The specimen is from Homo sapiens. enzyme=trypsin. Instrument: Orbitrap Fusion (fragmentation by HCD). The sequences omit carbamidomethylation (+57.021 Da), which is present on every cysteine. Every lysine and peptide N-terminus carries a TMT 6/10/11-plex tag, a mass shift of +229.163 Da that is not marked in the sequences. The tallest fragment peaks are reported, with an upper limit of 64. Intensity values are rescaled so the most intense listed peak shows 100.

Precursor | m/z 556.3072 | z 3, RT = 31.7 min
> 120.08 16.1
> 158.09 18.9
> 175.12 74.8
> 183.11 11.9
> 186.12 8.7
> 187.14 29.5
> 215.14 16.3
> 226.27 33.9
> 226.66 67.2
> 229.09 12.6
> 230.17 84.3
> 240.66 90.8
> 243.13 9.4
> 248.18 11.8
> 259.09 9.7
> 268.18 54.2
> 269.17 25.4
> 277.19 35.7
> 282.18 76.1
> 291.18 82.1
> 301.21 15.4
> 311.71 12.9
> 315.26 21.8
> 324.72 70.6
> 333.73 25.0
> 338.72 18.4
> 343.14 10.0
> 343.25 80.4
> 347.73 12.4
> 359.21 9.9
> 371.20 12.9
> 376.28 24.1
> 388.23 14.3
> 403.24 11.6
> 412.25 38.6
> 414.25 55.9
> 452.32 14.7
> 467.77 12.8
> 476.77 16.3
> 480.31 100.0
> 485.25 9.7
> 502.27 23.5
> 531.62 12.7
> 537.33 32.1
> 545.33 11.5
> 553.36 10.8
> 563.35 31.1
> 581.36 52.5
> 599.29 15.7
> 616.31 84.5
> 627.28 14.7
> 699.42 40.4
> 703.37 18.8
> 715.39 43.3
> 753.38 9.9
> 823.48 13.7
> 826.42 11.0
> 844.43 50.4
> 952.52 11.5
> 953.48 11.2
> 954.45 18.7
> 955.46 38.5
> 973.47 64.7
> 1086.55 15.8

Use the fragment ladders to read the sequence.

The precursor ion (m/z 556.3072, charge 3+) has a neutral mass of 1665.900 Da.

Beginning at water plus a proton (19.018), read the y ions from the C-terminus:
y1 175.12: +156.10 = R
y3 388.23: +213.11 = maybe G + R, or N + V; order not shown
y4 502.27: +114.04 = N
y5 616.31: +114.04 = N
y6 715.39: +99.08 = V
y7 844.43: +129.04 = E
y8 973.47: +129.04 = E
y9 1086.55: +113.08 = L/I
Going from the last y ion to the whole peptide (MH+): 580.36 = an open gap

Take a proton (1.007) as the start and read the b series from the N-terminus:
b1 343.25: +342.24 = L/I with the terminal +229.16
b2 480.31: +137.06 = H
b3 581.36: +101.05 = T
b5 823.48: +242.12 = maybe E + L/I, or N + Q; order not shown
b6 952.52: +129.04 = E

Together the steps give LHTLEEVNN[213.11]R, with each open stretch written as its mass. Leu and Ile weigh the same, so both are written L.

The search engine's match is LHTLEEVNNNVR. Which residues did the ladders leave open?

213.11 Da is NV, whose residues add up to 213.111.
Whole peptide: calculated 1665.900 Da, measured 1665.900.

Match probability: 99%
Ion assignments: 480.31 (b2); 240.66 (b2(2+)); 616.31 (y5); 230.17 (intact tag); 291.18 (b3(2+)); 343.25 (b1); 282.18 (b3-H2O(2+)); 175.12 (y1); 973.47 (y8); 581.36 (b3); 844.43 (y7); 715.39 (y6); 412.25 (b5(2+)); 955.46 (y8-H2O); 563.35 (b3-H2O); 187.14 (int. TL-CO); 502.27 (y4); 315.26 (a1); 158.09 (y1-NH3); 338.72 (b4-H2O(2+)); 215.14 (int. TL); 476.77 (b6(2+)); 1086.55 (y9); 599.29 (y5-NH3); 452.32 (a2); 388.23 (y3); 823.48 (b5); 371.20 (y3-NH3); 467.77 (b6-H2O(2+)); 229.09 (int. NN); 347.73 (b4(2+)); 403.24 (b5-H2O(2+)); 952.52 (b6); 826.42 (y7-H2O); 553.36 (a3); 343.14 (int. NNN); 259.09 (int. EE); 485.25 (y4-NH3); 243.13 (int. LE)